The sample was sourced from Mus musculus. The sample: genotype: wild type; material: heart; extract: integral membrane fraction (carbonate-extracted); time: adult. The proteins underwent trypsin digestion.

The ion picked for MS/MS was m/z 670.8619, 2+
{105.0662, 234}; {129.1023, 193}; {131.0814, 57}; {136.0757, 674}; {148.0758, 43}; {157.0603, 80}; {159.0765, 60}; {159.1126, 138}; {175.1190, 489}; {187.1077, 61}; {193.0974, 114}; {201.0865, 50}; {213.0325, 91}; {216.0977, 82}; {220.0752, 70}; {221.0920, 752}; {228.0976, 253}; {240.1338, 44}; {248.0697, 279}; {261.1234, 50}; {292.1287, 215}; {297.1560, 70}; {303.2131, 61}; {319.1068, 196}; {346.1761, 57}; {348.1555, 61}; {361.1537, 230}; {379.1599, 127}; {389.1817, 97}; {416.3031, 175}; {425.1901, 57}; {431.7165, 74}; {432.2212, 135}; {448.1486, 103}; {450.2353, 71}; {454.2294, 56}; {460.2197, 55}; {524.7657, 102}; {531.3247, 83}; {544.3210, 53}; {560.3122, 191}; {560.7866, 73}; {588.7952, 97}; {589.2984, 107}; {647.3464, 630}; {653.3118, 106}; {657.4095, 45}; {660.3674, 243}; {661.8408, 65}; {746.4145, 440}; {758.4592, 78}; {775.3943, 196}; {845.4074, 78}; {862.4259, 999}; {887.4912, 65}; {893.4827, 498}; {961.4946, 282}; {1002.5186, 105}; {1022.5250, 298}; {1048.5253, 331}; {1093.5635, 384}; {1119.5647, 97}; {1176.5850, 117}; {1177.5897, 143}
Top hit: (-17.03)-QVKDETLQAAVR
Chance of being right: 90%
Precursor error: -0.2 ppm | Share of listed intensity explained: 9% | Bonds covered: 6 of 11 | Protein match: Calcium-independent phospholipase A2-gamma (Pnpla8, Q8K1N1) | Residues: 408-419 | Measured neutral mass: 1339.709 Da | Residues the ladder does not order: Q1-K3, Q8-V11
Labelled peaks: y1+ (175.12), b2-H2O+ (193.10), b4+ (454.23), y5+ (544.32), y6+ (657.41), y7+ (758.46), y8+ (887.49), y9+ (1002.52)
Further peaks fit a co-eluting peptide: SC(+57.02)AEFVSGSQLR/2 at m/z 670.82, with b2+ (248.07), b3+ (319.11), b4+ (448.15), y5+ (560.31), y6+ (647.35), y7+ (746.41), y8+ (893.48), y9+ (1022.53), y10+ (1093.56)